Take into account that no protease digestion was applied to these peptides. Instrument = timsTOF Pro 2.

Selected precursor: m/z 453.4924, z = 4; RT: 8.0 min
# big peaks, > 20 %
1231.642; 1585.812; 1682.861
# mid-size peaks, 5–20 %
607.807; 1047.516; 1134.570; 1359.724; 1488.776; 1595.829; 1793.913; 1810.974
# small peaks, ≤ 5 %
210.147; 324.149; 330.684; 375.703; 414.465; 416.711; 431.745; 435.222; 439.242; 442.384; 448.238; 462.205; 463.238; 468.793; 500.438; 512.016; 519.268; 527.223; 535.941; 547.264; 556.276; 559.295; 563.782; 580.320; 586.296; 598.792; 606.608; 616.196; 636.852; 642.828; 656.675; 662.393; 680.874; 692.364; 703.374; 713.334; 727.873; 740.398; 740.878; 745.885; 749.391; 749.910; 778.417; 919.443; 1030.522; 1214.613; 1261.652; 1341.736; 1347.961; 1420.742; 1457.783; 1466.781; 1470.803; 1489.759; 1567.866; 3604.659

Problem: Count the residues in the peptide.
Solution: Peptide length = 16 residues.

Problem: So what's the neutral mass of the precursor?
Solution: 1809.940 Da, obtained as 4 × (m/z − 1.00728).

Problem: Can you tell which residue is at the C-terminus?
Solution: Serine, symbol S.

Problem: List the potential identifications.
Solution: KPPEKPSKSERVRGES (confidence 99%)

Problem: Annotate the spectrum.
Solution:
mz,ion
324.149,internal PPE
330.684,b_6-NH3²⁺
416.711,y_7²⁺
435.222,b_4-NH3
547.264,y_5
607.807,y_11-NH3²⁺
703.374,y_6
919.443,y_8
1030.522,y_9-NH3
1134.570,y_10
1214.613,y_11-NH3
1231.642,y_11
1359.724,y_12
1488.776,y_13
1489.759,y_13 isotope
1585.812,y_14
1682.861,y_15
1810.974,p

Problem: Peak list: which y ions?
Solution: y5, y6, y7, y8, y10, y11, y12, y13, y14 and y15.

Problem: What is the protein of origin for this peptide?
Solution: Microtubule-associated protein 1A (Map1a, P34926), residues 369 to 384 (other genes whose proteins hold it: 1).

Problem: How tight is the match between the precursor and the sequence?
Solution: The calculated value is m/z 453.4997, and the resulting error is -16.1 ppm.

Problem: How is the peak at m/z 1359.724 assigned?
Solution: Peak m/z 1359.724 -> y_12: the last 12 residues (KPSKSERVRGES), charge 1+.